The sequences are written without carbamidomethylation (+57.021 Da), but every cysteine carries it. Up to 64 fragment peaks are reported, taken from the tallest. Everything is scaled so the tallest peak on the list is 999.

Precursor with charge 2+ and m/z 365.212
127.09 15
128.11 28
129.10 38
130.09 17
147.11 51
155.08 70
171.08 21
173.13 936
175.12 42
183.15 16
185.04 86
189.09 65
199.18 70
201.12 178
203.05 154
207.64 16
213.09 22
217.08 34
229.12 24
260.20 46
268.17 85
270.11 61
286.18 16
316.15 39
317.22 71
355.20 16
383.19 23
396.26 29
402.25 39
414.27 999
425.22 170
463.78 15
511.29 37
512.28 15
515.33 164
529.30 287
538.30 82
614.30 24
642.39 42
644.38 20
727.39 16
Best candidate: SLDPGLK [0.50]; alternatively SIDPGLK [0.50]
Leucine and isoleucine cannot be told apart here.
Observed mass: 728.409 Da
Peak labels (first sequence):
- 147.11: y1 +K
- 260.20: y2 +L
- 317.22: y3 +G
- 414.27: y4 +P
- 207.64: y4^2+
- 529.30: y5 +D
- 642.39: y6 +L
- 201.12: b2 +SL
- 316.15: b3 +D
- 129.10: y1-H2O
- 130.09: y1-NH3
- 396.26: y4-H2O
- 511.29: y5-H2O
- 173.13: a2
- 127.09: internal PG-CO
- 155.08: internal PG
- 213.09: internal DP
- 229.12: internal LD
- 268.17: internal PGL
- 270.11: internal DPG
- 383.19: internal LDPG

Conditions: Sample: Homo sapiens. Cleavage enzyme: trypsin. Note that fragmentation was by HCD.